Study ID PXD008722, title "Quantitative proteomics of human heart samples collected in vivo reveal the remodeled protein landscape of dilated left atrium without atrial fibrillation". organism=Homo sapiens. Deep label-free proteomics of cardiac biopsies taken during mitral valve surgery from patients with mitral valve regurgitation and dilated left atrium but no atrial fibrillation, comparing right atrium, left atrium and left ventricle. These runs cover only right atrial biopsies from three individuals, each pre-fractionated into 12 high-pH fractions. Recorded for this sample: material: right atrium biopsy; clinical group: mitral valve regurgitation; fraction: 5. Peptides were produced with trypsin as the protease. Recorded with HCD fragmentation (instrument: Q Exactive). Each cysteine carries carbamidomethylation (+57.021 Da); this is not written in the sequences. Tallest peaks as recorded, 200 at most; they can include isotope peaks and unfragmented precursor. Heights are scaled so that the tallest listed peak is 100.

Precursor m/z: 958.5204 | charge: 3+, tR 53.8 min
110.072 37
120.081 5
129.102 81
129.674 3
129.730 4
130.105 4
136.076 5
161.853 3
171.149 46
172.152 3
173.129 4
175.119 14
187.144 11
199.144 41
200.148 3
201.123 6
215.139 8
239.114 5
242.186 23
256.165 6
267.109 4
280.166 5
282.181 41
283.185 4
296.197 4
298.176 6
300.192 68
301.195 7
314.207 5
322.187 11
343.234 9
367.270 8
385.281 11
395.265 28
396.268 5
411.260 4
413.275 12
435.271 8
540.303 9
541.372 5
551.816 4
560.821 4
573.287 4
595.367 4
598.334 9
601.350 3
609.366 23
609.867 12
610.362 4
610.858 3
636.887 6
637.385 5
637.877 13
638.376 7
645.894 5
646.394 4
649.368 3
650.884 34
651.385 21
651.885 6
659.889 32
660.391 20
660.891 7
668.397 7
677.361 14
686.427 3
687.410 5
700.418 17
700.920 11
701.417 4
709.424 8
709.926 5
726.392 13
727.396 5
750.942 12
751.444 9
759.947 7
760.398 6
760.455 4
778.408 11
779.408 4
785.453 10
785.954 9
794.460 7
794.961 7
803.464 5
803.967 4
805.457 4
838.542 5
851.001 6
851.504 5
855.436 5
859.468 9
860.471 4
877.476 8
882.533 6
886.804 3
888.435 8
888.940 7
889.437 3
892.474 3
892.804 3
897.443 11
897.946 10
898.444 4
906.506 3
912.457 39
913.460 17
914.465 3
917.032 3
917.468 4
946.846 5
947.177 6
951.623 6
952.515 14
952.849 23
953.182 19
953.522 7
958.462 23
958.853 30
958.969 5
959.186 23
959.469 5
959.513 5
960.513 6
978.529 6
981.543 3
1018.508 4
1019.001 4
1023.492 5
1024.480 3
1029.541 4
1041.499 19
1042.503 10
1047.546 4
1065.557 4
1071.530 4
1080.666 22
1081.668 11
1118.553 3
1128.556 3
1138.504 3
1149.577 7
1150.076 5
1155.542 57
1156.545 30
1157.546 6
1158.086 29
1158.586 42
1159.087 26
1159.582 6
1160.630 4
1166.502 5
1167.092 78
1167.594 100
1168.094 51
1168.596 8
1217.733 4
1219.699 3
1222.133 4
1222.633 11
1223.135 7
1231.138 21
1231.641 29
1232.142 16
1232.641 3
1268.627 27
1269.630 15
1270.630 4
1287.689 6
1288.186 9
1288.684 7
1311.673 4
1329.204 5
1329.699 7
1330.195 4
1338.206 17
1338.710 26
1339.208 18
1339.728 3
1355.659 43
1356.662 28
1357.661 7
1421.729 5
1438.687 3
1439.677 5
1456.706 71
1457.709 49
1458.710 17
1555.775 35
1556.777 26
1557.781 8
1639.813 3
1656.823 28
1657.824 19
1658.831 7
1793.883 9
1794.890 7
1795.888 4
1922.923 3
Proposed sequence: VVTLKPTVLEHTVTSLNEGEQYLFR (99%)
Modifications: none; Calculated monoisotopic mass: 2872.5335 Da; Matched intensity: 82%; Cleavages seen: 21 of 24; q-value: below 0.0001; Taxon: Homo sapiens; Measured neutral mass: 2872.539 Da
Peak labels: imm H = 110.072, imm F = 120.081, imm Y = 136.076, a2 = 171.149, a2 isotope = 172.152, internal VT-CO = 173.129, y1 = 175.119, internal TL-CO = 187.144, b2 = 199.144, b2 isotope = 200.148, internal VT = 201.123, internal TL = 215.139, internal HT = 239.114, internal LK = 242.186, internal EH = 267.109, internal PTV-H2O = 280.166, b3-H2O = 282.181, b3-H2O isotope = 283.185, internal VTL-H2O = 296.197, internal PTV = 298.176, b3 = 300.192, b3 isotope = 301.195, internal VTL = 314.207, y2 = 322.187, internal TLK = 343.234, a4 = 385.281, b4-H2O = 395.265, b4-H2O isotope = 396.268, b8-NH3^2 = 411.260, b4 = 413.275, y3 = 435.271, internal PTVLE = 540.303, b5 = 541.372, y4 = 598.334, b11^2 = 609.366, b11^2 isotope = 609.867, b12-H2O^2 = 650.884, b12-H2O^2 isotope = 651.385, b12-H2O^2 2nd isotope = 651.885, b12^2 = 659.889, b12^2 isotope = 660.391, b12^2 2nd isotope = 660.891, internal PTVLEH = 677.361, b13-H2O^2 = 700.418, b13-H2O^2 isotope = 700.920, b13-H2O^2 2nd isotope = 701.417, b13^2 = 709.424, b13^2 isotope = 709.926, y5 = 726.392, y5 isotope = 727.396, b14-H2O^2 = 750.942, b14-H2O^2 isotope = 751.444, b14^2 = 759.947, b14^2 isotope = 760.455, b15-H2O^2 = 794.460, b15-H2O^2 isotope = 794.961, b15^2 = 803.464, b15^2 isotope = 803.967, b8 = 838.542, b16-H2O^2 = 851.001, b16-H2O^2 isotope = 851.504, y6 = 855.436, y15-H2O^2 = 888.435, y15-H2O^2 isotope = 888.940, y15-H2O^2 2nd isotope = 889.437, y23^3 = 892.474, y23^3 isotope = 892.804, y15^2 = 897.443, y15^2 isotope = 897.946, y15^2 2nd isotope = 898.444, y7 = 912.457, y7 isotope = 913.460, y7 2nd isotope = 914.465, b17^2 = 917.032, b9 = 951.623, prec-H2O^3 = 952.515, prec-H2O^3 isotope = 952.849, prec-H2O^3 2nd isotope = 953.182, prec-H2O^3 3rd isotope = 953.522, b18^2 = 981.543, y17^2 = 1018.508, y17^2 isotope = 1019.001, y8-H2O = 1023.492, y8-NH3 = 1024.480, y8 = 1041.499, y8 isotope = 1042.503, b10 = 1080.666, b10 isotope = 1081.668, y9 = 1155.542, y9 isotope = 1156.545, y9 2nd isotope = 1157.546, y20-H2O^2 = 1158.086, y20-H2O^2 isotope = 1158.586, y20-H2O^2 2nd isotope = 1159.087, y20-H2O^2 3rd isotope = 1159.582, y20^2 = 1167.092, y20^2 isotope = 1167.594, y20^2 2nd isotope = 1168.094, y20^2 3rd isotope = 1168.596, b11 = 1217.733, y21-H2O^2 = 1222.133, y21-NH3^2 = 1222.633, y21-NH3^2 isotope = 1223.135, y21^2 = 1231.138, y21^2 isotope = 1231.641, y21^2 2nd isotope = 1232.142, y21^2 3rd isotope = 1232.641, y10 = 1268.627, y10 isotope = 1269.630, y10 2nd isotope = 1270.630, y22^2 = 1287.689, y22^2 isotope = 1288.186, y22^2 2nd isotope = 1288.684, y23-H2O^2 = 1329.204, y23-H2O^2 isotope = 1329.699, y23-H2O^2 2nd isotope = 1330.195, y23^2 = 1338.206, y23^2 isotope = 1338.710, y23^2 2nd isotope = 1339.208, y11 = 1355.659, y11 isotope = 1356.662, y11 2nd isotope = 1357.661, y12-H2O = 1438.687, y12-NH3 = 1439.677, y12 = 1456.706, y12 isotope = 1457.709, y12 2nd isotope = 1458.710, y13 = 1555.775, y13 isotope = 1556.777, y13 2nd isotope = 1557.781, y14 = 1656.823, y14 isotope = 1657.824, y14 2nd isotope = 1658.831, y15 = 1793.883, y15 isotope = 1794.890, y15 2nd isotope = 1795.888, y16 = 1922.923